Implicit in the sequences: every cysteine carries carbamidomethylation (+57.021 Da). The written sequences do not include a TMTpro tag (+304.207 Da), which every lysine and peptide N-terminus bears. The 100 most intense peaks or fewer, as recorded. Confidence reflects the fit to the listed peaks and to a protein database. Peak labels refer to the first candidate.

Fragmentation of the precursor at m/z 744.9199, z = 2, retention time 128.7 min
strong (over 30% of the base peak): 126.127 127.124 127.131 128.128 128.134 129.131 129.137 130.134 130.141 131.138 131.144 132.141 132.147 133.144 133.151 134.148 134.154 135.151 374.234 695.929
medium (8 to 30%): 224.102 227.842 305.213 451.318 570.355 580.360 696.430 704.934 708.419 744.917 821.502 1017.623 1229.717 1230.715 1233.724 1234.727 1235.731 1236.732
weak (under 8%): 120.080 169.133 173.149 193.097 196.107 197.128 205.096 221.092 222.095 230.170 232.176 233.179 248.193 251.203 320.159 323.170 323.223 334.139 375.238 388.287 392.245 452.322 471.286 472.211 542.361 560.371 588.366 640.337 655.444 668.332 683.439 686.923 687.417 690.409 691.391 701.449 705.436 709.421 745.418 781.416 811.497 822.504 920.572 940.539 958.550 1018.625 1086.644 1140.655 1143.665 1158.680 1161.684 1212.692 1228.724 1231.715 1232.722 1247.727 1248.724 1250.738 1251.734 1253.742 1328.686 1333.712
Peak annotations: y1 +K = 451.318; y2 +E = 580.360; y3 +Q = 708.419; y4 +L = 821.502; y5 +V = 920.572; y6 +P = 1017.623; b1 +S(+79.97) = 472.211; b3 +PV = 668.332; b4 +L = 781.416; y3-H2O = 690.409; y3-NH3 = 691.391; b2-H3PO4 = 471.286; b3-H3PO4 = 570.355; b4-H3PO4 = 683.439; b5-H3PO4 = 811.497; b6-H3PO4 = 940.539; a3 = 640.337; parent-H3PO4 2+ = 695.929; parent 2+ = 744.917; internal PV-CO = 169.133; internal PV = 197.128; tag ion = 305.213; tag reporter = 126.127; tag reporter = 127.124; tag reporter = 127.131; tag reporter = 128.128; tag reporter = 128.134; tag reporter = 129.131; tag reporter = 129.137; tag reporter = 130.134; tag reporter = 130.141; tag reporter = 131.138; tag reporter = 131.144; tag reporter = 132.141; tag reporter = 132.147; tag reporter = 133.144; tag reporter = 133.151; tag reporter = 134.148; tag reporter = 134.154; tag reporter = 135.151; y1 isotope = 452.322; parent-H3PO4 2+ isotope = 696.430; y3 isotope = 709.421; parent 2+ isotope = 745.418; y4 isotope = 822.504; y6 isotope = 1018.625
Plausible peptides:
  S(+79.97)PVLQEK [near certain]
Chemical formula: C51[13C]14H112N11[15N]4O21P
Precursor error: +0.4 ppm
Intensity explained: 79%
Cleavages seen: 6 of 6
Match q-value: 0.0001
Taxon: Homo sapiens
Precursor neutral mass: 1487.825 Da

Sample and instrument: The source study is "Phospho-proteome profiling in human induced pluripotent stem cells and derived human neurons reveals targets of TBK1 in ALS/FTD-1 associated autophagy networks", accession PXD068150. Source species: Homo sapiens. Sample details: method: TMTpro 18-plex, Orbitrap HCD MS2. Protease used: trypsin. Fragmented by HCD.